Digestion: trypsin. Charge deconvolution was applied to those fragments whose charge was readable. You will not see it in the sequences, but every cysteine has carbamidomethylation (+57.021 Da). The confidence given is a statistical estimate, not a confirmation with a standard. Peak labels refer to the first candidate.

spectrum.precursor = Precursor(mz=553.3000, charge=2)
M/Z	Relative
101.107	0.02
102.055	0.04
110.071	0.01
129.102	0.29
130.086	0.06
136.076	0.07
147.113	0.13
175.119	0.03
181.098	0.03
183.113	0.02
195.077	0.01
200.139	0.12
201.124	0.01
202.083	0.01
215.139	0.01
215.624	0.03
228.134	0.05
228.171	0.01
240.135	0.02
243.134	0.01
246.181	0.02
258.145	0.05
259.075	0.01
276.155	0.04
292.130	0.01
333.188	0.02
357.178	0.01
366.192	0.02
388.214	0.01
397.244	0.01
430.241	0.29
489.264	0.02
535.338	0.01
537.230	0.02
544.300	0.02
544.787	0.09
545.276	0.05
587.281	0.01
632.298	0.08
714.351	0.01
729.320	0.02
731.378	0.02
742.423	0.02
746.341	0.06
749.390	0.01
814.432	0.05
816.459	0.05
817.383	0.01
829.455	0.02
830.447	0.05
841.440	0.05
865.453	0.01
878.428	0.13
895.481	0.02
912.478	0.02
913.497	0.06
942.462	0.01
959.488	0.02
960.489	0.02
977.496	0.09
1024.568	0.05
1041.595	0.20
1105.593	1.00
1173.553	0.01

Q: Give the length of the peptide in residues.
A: The peptide has 9 residues.

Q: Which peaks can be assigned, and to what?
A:
* 147.113 = y1 +K
* 276.155 = y2 +E
* 489.264 = y4 +NV
* 749.390 = y6 +M[Oxidation]L
* 878.428 = y7 +E
* 977.496 = y8 +V
* 228.171 = b2 +KV
* 731.378 = b6
* 366.192 = b6(2+)
* 830.447 = b7 +V
* 959.488 = b8 +E
* 129.102 = y1-H2O
* 130.086 = y1-NH3
* 258.145 = y2-H2O
* 814.432 = y7-CH4SO
* 913.497 = y8-CH4SO
* 714.351 = b6-NH3
* 942.462 = b8-NH3
* 101.107 = a1
* 544.300 = precursor-H2O(2+)
* 544.787 = precursor-NH3(2+)
* 1105.593 = precursor
* 102.055 = Imm-E
* 960.489 = b8 M+1

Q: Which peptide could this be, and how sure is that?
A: KVEM[Oxidation]LNVEK
Estimated confidence: confident, 99%